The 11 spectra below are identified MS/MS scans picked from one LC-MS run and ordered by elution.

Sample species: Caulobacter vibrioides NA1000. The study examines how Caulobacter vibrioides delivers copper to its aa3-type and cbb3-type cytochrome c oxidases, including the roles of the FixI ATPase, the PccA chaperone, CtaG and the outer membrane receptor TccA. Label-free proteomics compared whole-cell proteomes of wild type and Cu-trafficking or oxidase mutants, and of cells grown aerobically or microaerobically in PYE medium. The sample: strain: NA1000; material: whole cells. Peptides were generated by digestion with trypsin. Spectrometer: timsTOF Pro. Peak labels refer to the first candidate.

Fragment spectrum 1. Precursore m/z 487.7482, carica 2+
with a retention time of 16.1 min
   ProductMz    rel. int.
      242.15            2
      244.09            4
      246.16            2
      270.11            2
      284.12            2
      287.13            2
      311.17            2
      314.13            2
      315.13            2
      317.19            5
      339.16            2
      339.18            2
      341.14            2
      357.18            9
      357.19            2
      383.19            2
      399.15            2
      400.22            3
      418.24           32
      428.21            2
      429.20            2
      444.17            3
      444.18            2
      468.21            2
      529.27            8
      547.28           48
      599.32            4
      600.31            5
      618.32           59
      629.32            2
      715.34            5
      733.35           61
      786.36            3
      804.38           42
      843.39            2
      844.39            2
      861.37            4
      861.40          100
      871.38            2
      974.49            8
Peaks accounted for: 246.16 y2 +AR, 317.19 y3 +A, 418.24 y4 +T, 547.28 y5 +E, 618.32 y6 +A, 733.35 y7 +D, 804.38 y8 +A, 861.40 y9 +G, 242.15 b3 +LGA, 357.18 b4 +D, 428.21 b5 +A, 529.27 y5-H2O, 600.31 y6-H2O, 715.34 y7-H2O, 843.39 y9-H2O, 400.22 a5, 974.49 parent, 244.09 int(GAD), 315.13 int(GADA)
Best hit: LGADAETAAR
Conf.: 99%
Modified residues: none
Molecular formula: C39H67N13O16
Monoisotopic mass: 973.4829 Da
Precursor mass error: -1.1 ppm
Explained intensity: 89%
Precursor neutral mass: 973.482 Da
Residues whose order the peaks leave open: A9-R10

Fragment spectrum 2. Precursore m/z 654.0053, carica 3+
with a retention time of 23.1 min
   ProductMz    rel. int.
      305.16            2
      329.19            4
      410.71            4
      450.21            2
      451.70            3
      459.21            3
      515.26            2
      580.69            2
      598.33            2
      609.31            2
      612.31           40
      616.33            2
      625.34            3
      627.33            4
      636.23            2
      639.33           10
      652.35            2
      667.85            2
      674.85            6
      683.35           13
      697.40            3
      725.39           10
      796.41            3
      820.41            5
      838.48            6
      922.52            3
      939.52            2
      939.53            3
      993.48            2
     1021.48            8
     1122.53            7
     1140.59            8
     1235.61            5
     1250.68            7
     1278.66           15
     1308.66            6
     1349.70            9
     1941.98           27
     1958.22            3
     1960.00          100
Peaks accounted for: 329.19 y3 +GPR, 515.26 y5 +GE, 612.31 y6 +P, 683.35 y7 +A, 820.41 y8 +H, 410.71 y8^2, 1021.48 y10 +SN, 1122.53 y11 +T, 1235.61 y12 +I, 667.85 y13^2 +V, 796.41 y16^2 +GSI, 725.39 b7, 838.48 b8 +I, 939.52 b9 +T, 1140.59 b11 +SN, 639.33 b12^2 +H, 674.85 b13^2 +A, 459.21 y9-NH3^2, 697.40 a7, 1960.00 parent
Best hit: RPDGSIVITSNHAPGEGPR
Conf.: 99%
Modified residues: none
Molecular formula: C82H134N28O28
Monoisotopic mass: 1958.9922 Da
Precursor mass error: +0.9 ppm
Explained intensity: 71%
Precursor neutral mass: 1958.994 Da
Residues whose order the peaks leave open: R1-D3, G4-I6, S10-N11, G15-E16, G17-R19

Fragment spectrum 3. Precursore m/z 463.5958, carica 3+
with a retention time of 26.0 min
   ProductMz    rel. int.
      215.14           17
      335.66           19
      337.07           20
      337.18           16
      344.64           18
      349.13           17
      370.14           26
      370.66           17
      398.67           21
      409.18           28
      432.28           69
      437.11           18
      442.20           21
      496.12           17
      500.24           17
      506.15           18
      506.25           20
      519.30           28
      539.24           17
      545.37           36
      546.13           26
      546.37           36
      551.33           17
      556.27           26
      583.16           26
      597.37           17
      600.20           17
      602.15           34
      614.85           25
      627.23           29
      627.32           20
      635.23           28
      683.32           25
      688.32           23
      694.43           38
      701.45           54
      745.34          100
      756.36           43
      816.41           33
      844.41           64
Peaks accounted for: 432.28 y4, 545.37 y5 +I, 701.45 y7 +GV, 500.24 b4, 688.32 b6 +TS, 745.34 b7 +G, 844.41 b8 +V, 335.66 b6-H2O^2, 816.41 a8
Best hit: LDRDTSGVILTAK
Conf.: 90%
Modified residues: none
Molecular formula: C59H105N17O21
Monoisotopic mass: 1387.7671 Da
Precursor mass error: -1.1 ppm
Explained intensity: 36%
Precursor neutral mass: 1387.766 Da
Residues whose order the peaks leave open: L1-D4, T5-S6, L10-K13

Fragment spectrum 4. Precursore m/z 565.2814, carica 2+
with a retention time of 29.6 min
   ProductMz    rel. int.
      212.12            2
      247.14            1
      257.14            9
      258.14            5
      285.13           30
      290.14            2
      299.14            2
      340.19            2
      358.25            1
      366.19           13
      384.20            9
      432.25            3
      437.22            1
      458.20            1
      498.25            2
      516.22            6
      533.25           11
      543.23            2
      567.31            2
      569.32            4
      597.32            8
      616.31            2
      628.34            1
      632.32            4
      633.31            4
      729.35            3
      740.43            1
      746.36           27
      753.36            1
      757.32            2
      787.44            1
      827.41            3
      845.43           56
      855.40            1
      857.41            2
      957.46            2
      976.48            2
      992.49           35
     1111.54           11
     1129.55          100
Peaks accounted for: 290.14 y2 +DR, 533.25 y4 +WG, 632.32 y5 +V, 746.36 y6 +N, 845.43 y7 +V, 992.49 y8 +F, 285.13 b2 +HF, 384.20 b3 +V, 498.25 b4 +N, 597.32 b5 +V, 516.22 y4-NH3, 827.41 y7-H2O, 366.19 b3-H2O, 257.14 a2, 569.32 a5, 1129.55 parent, 247.14 int(FV)
Best hit: HFVNVWGDR
Conf.: 99%
Modified residues: none
Molecular formula: C52H72N16O13
Monoisotopic mass: 1128.5465 Da
Precursor mass error: +1.6 ppm
Explained intensity: 85%
Precursor neutral mass: 1128.548 Da
Residues whose order the peaks leave open: W6-G7, D8-R9

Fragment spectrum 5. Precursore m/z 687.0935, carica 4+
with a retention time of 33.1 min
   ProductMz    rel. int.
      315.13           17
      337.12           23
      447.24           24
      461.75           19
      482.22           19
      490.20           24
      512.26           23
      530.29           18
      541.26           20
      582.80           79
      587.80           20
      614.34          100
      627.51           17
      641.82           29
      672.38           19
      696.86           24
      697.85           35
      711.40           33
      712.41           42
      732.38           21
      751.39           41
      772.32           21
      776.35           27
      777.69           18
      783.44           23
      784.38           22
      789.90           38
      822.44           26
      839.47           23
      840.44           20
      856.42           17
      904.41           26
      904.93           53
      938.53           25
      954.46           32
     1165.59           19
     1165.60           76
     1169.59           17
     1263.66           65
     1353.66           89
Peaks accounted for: 614.34 y5, 751.39 y6 +H, 822.44 y7 +A, 447.24 y8^2 +A, 582.80 y11^2 +AAE, 1263.66 y12 +V, 696.86 y13^2 +E, 732.38 y14^2 +A, 904.41 y17^2 +DDN, 711.40 b7, 839.47 b8 +Q, 938.53 b9 +V, 641.82 b12^2 +DDN, 1353.66 b13 +A, 315.13 int(NAE), 541.26 int(PSEQV)
Best hit: VVAKPSEQVDDNAEVAAEAAHPWVGR
Conf.: 90%
Modified residues: none
Molecular formula: C119H185N35O40
Monoisotopic mass: 2744.3518 Da
Precursor mass error: -2.5 ppm
Explained intensity: 50%
Precursor neutral mass: 2744.345 Da
Residues whose order the peaks leave open: V1-E7, D10-N12, A16-E18, P22-R26

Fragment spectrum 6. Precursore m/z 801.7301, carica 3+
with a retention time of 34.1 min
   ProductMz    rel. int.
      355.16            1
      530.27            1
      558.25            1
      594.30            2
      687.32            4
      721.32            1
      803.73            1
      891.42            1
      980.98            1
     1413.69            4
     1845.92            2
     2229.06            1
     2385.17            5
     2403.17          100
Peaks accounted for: 687.32 y5, 530.27 y8^2 +PFK, 594.30 y10^2 +AG, 1413.69 y12 +PE, 1845.92 y16, 980.98 y17^2 +D, 558.25 b5, 721.32 b6 +Y, 891.42 b8 +IG, 2229.06 b20, 355.16 b3-NH3, 2403.17 parent
Best hit: KDQADYIGVPEAGPFKPDHYR
Conf.: 90%
Modified residues: none
Molecular formula: C109H159N29O33
Monoisotopic mass: 2402.1655 Da
Precursor mass error: +1.2 ppm
Explained intensity: 95%
Precursor neutral mass: 2402.168 Da
Residues whose order the peaks leave open: K1-A4, I7-G8, P10-E11, A12-G13, P14-K16, P17-Y20

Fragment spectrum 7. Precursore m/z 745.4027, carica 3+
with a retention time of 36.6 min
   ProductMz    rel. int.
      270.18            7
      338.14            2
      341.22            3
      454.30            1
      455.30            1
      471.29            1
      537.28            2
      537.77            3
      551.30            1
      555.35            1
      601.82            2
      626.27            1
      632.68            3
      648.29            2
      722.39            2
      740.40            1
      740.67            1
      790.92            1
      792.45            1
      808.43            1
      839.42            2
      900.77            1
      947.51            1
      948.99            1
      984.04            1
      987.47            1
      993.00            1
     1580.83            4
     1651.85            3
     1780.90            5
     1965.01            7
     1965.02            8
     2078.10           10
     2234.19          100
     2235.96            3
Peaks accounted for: 839.42 y7, 537.28 y9^2 +PH, 722.39 y12^2 +IEK, 1580.83 y13 +H, 790.92 y13^2, 1651.85 y14 +A, 1780.90 y15 +E, 947.51 y16^2 +L, 1965.02 y17 +A, 2078.10 y18 +I, 270.18 b3 +GVI, 341.22 b4 +A, 454.30 b5 +L, 2234.19 parent, 338.14 int(EAH)
Best hit: GVIALEAHIEKPHESTIFSR
Conf.: 90%
Modified residues: none
Molecular formula: C100H160N28O30
Monoisotopic mass: 2233.1855 Da
Precursor mass error: +0.3 ppm
Explained intensity: 81%
Precursor neutral mass: 2233.186 Da
Residues whose order the peaks leave open: G1-V2, I9-K11, P12-H13, E14-R20

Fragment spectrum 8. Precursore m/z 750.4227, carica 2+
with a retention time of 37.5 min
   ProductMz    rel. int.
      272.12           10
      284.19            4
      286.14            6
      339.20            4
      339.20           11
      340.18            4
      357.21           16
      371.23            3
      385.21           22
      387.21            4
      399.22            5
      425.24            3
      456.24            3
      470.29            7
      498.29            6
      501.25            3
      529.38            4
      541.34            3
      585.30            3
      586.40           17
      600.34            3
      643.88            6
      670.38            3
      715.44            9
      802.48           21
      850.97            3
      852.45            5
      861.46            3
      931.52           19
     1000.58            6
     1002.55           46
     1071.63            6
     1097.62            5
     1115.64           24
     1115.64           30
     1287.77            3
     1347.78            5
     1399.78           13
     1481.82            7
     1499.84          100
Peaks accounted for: 529.38 y4, 586.40 y5 +G, 715.44 y6 +E, 802.48 y7 +S, 931.52 y8 +E, 1002.55 y9 +A, 1115.64 y10 +I, 272.12 b3 +VDG, 385.21 b4 +L, 498.29 b5 +I, 1097.62 y10-H2O, 357.21 a4, 470.29 a5, 1499.84 parent, 284.19 int(GLI), 286.14 int(DGL), 399.22 int(DGLI)
Best hit: VDGLIAESEGLLKR
Conf.: 99%
Modified residues: none
Molecular formula: C65H114N18O22
Monoisotopic mass: 1498.8355 Da
Precursor mass error: -3.1 ppm
Explained intensity: 72%
Precursor neutral mass: 1498.831 Da
Residues whose order the peaks leave open: V1-G3, L11-R14

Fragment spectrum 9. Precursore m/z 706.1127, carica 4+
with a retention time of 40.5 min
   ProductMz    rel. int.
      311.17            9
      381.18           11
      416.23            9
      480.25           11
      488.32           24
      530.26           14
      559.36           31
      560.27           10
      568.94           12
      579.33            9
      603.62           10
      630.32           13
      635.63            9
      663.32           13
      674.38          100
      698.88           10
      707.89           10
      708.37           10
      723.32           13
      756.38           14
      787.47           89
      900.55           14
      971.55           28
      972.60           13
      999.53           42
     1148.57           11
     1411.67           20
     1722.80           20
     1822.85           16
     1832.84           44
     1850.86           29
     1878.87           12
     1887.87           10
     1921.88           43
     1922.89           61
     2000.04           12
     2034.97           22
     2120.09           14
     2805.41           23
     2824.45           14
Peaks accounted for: 488.32 y4, 559.36 y5 +A, 674.38 y6 +D, 787.47 y7 +L, 900.55 y8 +L, 381.18 b4, 480.25 b5 +V, 579.33 b6 +V, 1722.80 b17, 1850.86 b18 +Q, 1921.88 b19 +A, 2034.97 b20 +L, 1832.84 b18-H2O, 1822.85 a18, 1922.89 b19 M+1
Best hit: VSGHVVNAGDGQHEHPTQALLDALSIR
Conf.: 90%
Modified residues: none
Molecular formula: C120H193N39O40
Monoisotopic mass: 2820.4267 Da
Precursor mass error: -1.8 ppm
Explained intensity: 60%
Precursor neutral mass: 2820.422 Da
Residues whose order the peaks leave open: V1-H4, N7-T17, L24-R27

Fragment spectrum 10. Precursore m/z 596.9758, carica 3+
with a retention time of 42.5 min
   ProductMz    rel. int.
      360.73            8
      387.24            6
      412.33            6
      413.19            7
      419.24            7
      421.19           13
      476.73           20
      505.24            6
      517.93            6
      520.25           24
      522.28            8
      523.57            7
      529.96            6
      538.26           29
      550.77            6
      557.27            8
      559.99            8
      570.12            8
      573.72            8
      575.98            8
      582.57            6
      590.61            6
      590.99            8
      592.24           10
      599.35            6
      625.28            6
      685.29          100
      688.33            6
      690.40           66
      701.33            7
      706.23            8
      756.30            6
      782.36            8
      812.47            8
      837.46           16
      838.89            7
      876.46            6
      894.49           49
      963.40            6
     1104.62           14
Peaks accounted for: 690.40 y6, 837.46 y7 +F, 419.24 y7^2, 894.49 y8 +G, 1104.62 y10 +PL, 538.26 b5, 685.29 b6 +M(ox), 782.36 b7 +P, 476.73 b9^2 +LG, 876.46 y8-H2O, 421.19 b4-H2O, 520.25 b5-H2O
Best hit: HDVSVM(ox)PLGFPTGFLR
Conf.: 90%
Modified residues: oxidation on M6
Molecular formula: C82H125N21O22S
Monoisotopic mass: 1787.9029 Da
Precursor mass error: +1.5 ppm
Explained intensity: 64%
Precursor neutral mass: 1787.906 Da
Residues whose order the peaks leave open: H1-V5, P11-R16

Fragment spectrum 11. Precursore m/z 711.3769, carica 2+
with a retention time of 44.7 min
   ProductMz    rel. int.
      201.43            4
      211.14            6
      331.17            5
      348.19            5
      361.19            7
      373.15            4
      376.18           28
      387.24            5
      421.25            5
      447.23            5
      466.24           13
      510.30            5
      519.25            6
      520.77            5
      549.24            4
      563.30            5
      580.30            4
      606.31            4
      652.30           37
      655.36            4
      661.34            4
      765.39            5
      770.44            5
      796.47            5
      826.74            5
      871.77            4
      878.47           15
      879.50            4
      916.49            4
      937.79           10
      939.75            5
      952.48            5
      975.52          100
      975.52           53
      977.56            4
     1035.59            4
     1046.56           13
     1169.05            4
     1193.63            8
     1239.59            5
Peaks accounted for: 466.24 y3 +YQR, 652.30 y5 +AD, 765.39 y6 +I, 878.47 y7 +L, 975.52 y8 +P, 1046.56 y9 +A, 1193.63 y10 +F, 376.18 b3 +DLF, 770.44 b7, 348.19 a3, 211.14 int(PL)
Best hit: DLFAPLIADYQR
Conf.: 99%
Modified residues: none
Molecular formula: C66H100N16O19
Monoisotopic mass: 1420.7351 Da
Precursor mass error: +2.9 ppm
Explained intensity: 45%
Precursor neutral mass: 1420.739 Da
Residues whose order the peaks leave open: D1-L2, A8-D9, Y10-R12